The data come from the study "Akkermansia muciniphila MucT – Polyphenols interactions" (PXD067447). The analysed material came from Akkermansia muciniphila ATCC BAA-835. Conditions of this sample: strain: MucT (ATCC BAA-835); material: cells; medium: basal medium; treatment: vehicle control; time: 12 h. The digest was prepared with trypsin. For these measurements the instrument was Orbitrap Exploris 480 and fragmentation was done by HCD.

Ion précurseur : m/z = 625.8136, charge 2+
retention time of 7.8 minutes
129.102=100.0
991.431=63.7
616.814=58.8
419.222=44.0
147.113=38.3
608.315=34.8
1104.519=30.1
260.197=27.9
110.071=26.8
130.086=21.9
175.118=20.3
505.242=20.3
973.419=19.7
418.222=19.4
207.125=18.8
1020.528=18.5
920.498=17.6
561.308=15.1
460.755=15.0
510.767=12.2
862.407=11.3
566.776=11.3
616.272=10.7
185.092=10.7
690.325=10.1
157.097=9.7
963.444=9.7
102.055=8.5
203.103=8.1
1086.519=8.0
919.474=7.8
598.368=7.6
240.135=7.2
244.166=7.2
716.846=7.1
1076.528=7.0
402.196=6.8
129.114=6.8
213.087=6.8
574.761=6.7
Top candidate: ETTGTRSEELK
Confidence: firm
Alternatives: -
Mods: none; Calculated mass: 1249.6150 Da; Intensity explained: 55%; Protein: ATPase associated with various cellular activities AAA_3 (Amuc_2119, B2UPQ0); Position in protein: 205-215; Residues the ladder does not order: E1-T2, G4-E9
Peak labels:
129.102=100.0 y1-H2O
991.431=63.7 b9
616.814=58.8 precursor-H2O++
419.222=44.0 unassigned
147.113=38.3 y1
608.315=34.8 unassigned
1104.519=30.1 b10
260.197=27.9 y2
110.071=26.8 unassigned
130.086=21.9 y1-NH3
175.118=20.3 unassigned
505.242=20.3 unassigned
973.419=19.7 b9-H2O
418.222=19.4 unassigned
207.125=18.8 unassigned
1020.528=18.5 y9
920.498=17.6 unassigned
561.308=15.1 unassigned
460.755=15.0 unassigned
510.767=12.2 y9++
862.407=11.3 unassigned
566.776=11.3 unassigned
616.272=10.7 unassigned
185.092=10.7 unassigned
690.325=10.1 unassigned
157.097=9.7 unassigned
963.444=9.7 unassigned
102.055=8.5 a1
203.103=8.1 a2
1086.519=8.0 b10-H2O
919.474=7.8 y8
598.368=7.6 unassigned
240.135=7.2 unassigned
244.166=7.2 unassigned
716.846=7.1 unassigned
1076.528=7.0 unassigned
402.196=6.8 unassigned
129.114=6.8 R immonium
213.087=6.8 b2-H2O
574.761=6.7 unassigned